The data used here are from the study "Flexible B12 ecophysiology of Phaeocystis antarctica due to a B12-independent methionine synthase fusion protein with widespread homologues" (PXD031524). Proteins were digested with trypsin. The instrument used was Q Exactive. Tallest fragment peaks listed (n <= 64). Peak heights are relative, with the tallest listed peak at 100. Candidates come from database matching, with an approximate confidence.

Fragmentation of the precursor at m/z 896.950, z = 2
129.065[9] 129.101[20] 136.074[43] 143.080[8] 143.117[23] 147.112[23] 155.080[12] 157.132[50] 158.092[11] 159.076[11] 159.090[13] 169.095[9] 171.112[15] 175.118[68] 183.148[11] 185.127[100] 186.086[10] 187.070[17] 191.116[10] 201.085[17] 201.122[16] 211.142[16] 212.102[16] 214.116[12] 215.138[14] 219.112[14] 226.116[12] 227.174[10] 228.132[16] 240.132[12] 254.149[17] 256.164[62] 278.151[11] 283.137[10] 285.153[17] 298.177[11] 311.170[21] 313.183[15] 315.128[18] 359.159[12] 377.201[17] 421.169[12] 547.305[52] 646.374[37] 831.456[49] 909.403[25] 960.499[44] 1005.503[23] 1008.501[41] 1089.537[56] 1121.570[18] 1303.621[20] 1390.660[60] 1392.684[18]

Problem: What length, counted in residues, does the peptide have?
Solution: Its length is 17 residues.

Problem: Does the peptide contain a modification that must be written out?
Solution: No reportable modification.

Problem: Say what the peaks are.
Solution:
- 147.112: y1+
- 377.201: y3+
- 547.305: y5+
- 646.374: y6+
- 831.456: y8+
- 960.499: y9+
- 1089.537: y10+
- 1390.660: y13+
- 185.127: b2+
- 256.164: b3+
- 129.101: y1-H2O+
- 157.132: a2+
- 143.080: int(AA)
- 143.117: int(GL-CO)
- 158.092: int(GQ-CO)
- 159.076: int(EG-CO)
- 171.112: int(GL)
- 186.086: int(GQ)
- 187.070: int(EG)
- 191.116: int(AF-CO)
- 215.138: int(LT)
- 219.112: int(AF)
- 228.132: int(QV)
- 285.153: int(GQV)
- 315.128: int(EGQ)
- 421.169: int(AFSD)

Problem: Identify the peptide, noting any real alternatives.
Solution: IAAFSDVEEGQVGLTEK
Confidence: very high
Also possible: none close

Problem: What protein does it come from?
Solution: DJ-1/PfpI domain-containing protein (PANT1444_LOCUS17454, A0A7S0NBL2), residues 172 to 188.

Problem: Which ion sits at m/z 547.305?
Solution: m/z 547.305 corresponds to y5+, i.e. the last 5 residues (GLTEK), charge 1+.

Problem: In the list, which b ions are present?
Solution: b2 and b3.

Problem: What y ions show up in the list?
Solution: y1, y3, y5, y6, y8, y9, y10 and y13.